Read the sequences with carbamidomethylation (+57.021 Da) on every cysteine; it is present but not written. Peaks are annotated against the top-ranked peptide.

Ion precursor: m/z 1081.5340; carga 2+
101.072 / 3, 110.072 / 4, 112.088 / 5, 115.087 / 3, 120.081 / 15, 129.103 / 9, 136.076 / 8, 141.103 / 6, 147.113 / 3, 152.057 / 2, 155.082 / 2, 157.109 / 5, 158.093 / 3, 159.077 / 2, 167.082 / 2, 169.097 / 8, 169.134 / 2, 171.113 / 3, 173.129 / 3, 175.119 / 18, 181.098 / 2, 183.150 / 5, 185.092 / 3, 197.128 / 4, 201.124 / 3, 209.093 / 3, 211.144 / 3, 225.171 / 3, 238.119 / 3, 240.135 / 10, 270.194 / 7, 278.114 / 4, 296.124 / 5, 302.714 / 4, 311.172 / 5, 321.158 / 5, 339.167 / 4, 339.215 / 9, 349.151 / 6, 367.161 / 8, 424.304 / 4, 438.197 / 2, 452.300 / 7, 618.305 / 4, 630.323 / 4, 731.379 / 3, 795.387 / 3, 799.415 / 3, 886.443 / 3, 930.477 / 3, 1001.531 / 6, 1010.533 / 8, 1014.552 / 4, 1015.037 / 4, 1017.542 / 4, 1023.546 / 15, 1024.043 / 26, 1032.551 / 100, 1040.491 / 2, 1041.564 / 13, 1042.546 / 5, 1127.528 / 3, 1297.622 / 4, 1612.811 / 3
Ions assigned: 175.12: y1 +R | 795.39: y7 | 1040.49: y10 +GTS | 1127.53: y11 +S | 1297.62: y13 +GL | 1612.81: y16 +TTL | 270.19: b2 +RL | 157.11: y1-18 | 158.09: y1-17 | 339.22: b3-98 | 452.30: b4-98 | 1032.55: parent-98^2 | 159.08: internal GT | 167.08: internal SP-18 | 171.11: internal LG | 173.13: internal LS-28 | 185.09: internal SP | 201.12: internal LS | 112.09: immonium R-17 | 120.08: immonium F
Rank 1: RLS[Phospho]ITTLGLSGTSPSASFMR (prob. 90%)
Bonds covered: 7 of 19 | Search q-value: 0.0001 | From protein: Uncharacterized protein (NCU02526, Q7SHT7) | Protein's organism: Neurospora crassa | Residues whose order the peaks leave open: R1-L2, S3-I4, T5-L7, G8-L9, G11-S13, P14-M19

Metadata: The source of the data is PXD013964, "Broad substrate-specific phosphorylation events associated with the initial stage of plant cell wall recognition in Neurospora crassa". The material is from Neurospora crassa. Digestion of the proteins employed trypsin. MS/MS acquired on Q Exactive.